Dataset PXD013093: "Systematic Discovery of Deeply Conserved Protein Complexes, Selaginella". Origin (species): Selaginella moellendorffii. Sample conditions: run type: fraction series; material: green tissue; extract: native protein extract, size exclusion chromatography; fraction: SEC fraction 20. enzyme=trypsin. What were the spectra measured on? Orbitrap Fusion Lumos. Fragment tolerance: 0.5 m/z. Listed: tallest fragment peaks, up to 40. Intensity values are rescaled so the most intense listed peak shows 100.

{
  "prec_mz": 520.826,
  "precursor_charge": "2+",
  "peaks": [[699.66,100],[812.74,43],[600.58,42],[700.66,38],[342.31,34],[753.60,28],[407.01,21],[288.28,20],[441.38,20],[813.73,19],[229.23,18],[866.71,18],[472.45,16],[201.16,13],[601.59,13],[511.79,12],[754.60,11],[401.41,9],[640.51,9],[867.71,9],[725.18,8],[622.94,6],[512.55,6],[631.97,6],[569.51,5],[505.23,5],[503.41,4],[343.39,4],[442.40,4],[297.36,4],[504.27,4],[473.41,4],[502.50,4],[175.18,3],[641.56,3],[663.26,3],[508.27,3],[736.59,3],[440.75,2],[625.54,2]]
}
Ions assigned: {"y1": 175.18, "a2": 201.16, "b2": 229.23, "y2": 288.28, "b3": 342.31, "y3": 401.41, "y7²⁺": 407.01, "b4": 441.38, "b4 isotope": 442.40, "y4": 472.45, "y4 isotope": 473.41, "precursor-H2O²⁺": 511.79, "b5": 569.51, "y5": 600.58, "y5 isotope": 601.59, "b6": 640.51, "b6 isotope": 641.56, "y6": 699.66, "y6 isotope": 700.66, "b7-NH3": 736.59, "b7": 753.60, "b7 isotope": 754.60, "y7": 812.74, "y7 isotope": 813.73, "b8": 866.71, "b8 isotope": 867.71}
Proposed sequence: DLIVQALIR
Estimated confidence: 99%
Could also be: -
PTMs: none; Molecular formula: C47H85N13O13; Calculated mass: 1039.6390 Da; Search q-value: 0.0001; Precursor neutral mass: 1039.637 Da; Order not shown by the fragments: D1-L2